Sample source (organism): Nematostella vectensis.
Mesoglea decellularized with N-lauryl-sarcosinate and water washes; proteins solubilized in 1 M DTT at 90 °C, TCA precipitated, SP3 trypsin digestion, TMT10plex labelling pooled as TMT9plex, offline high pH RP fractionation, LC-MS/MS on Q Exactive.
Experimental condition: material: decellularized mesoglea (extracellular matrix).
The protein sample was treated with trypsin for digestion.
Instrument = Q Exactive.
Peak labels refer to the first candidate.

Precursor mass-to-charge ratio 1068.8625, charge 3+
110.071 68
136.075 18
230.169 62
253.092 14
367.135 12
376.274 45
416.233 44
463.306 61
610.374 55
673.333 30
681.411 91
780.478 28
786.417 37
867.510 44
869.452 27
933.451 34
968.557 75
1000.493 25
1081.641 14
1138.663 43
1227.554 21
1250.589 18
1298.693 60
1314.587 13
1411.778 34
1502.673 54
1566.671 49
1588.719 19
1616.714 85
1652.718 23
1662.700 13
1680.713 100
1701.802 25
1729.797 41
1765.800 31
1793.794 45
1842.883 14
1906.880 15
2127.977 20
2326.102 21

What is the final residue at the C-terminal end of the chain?
The residue is lysine (K).

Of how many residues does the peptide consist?
24 amino acid residues.

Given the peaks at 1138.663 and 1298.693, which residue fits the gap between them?
A difference of 160.030 is observed; it matches cysteine (C) with carbamidomethylation, residue mass 160.031.

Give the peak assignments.
376.274 = y1; 463.306 = y2; 610.374 = y3; 681.411 = y4; 780.478 = y5; 867.510 = y6; 968.557 = y7; 1081.641 = y8; 1138.663 = y9; 1298.693 = y10; 1411.778 = y11; 416.233 = b2; 673.333 = b4; 786.417 = b5; 933.451 = b6; 1227.554 = b8; 1314.587 = b9; 1566.671 = b11; 1680.713 = b12; 1793.794 = b13; 1906.880 = b14; 869.452 = b6-CH4SO; 1000.493 = b7-CH4SO; 1250.589 = b9-CH4SO; 1502.673 = b11-CH4SO; 1616.714 = b12-CH4SO; 1662.700 = b12-H2O; 1729.797 = b13-CH4SO; 1842.883 = b14-CH4SO; 1652.718 = a12; 1765.800 = a13; 253.092 = HD internal; 367.135 = HDN internal; 110.071 = imm(H); 136.075 = imm(Y); 230.169 = whole tag

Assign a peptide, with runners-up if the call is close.
[TMT6plex]-ADQELM[Oxidation]MYSHDNIIC[Carbamidomethyl]GITSVAFSK[TMT6plex]
Posterior probability: 0.98

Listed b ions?
b2, b4, b5, b6, b8, b9, b11, b12, b13 and b14.

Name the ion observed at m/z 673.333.
That's b4 at m/z 673.333, in other words the first 4 residues (ADQE), charge 1+.

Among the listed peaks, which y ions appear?
y1, y2, y3, y4, y5, y6, y7, y8, y9, y10 and y11.